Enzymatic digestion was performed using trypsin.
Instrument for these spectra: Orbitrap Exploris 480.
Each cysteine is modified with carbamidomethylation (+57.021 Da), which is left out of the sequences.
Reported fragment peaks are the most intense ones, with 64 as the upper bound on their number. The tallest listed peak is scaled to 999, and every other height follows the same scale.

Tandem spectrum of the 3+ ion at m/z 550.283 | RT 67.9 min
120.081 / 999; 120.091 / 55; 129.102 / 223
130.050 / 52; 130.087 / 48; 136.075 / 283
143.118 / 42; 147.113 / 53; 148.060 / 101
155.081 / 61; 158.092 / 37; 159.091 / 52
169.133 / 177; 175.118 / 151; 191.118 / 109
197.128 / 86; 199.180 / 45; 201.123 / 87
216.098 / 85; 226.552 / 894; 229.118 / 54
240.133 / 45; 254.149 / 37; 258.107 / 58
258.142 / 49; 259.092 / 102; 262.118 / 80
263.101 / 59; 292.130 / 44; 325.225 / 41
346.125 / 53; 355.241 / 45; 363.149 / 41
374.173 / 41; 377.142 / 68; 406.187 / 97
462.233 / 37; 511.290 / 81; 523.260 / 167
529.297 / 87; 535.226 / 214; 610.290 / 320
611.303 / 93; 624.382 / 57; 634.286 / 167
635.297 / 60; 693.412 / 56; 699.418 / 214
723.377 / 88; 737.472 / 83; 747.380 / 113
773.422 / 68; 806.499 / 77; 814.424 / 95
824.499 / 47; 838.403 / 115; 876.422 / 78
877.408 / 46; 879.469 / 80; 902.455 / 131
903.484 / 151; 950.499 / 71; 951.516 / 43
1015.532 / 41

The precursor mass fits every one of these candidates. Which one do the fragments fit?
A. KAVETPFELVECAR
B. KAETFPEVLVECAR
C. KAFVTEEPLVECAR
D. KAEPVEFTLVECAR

A, that is, KAVETPFELVECAR. Per candidate, the matched b and y ions number 11 for A, 7 for B, 7 for C and 7 for D.

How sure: 99%
Fragment assignments: immonium F 120.081; y1-NH3 158.092; y1 175.118; int PFE 374.173; y3 406.187; b5-H2O 511.290; b5 529.297; y4 535.226; y10++ 611.303; y5 634.286; y6 747.380; b7 773.422; y7 876.422; b8 902.455; b9 1015.532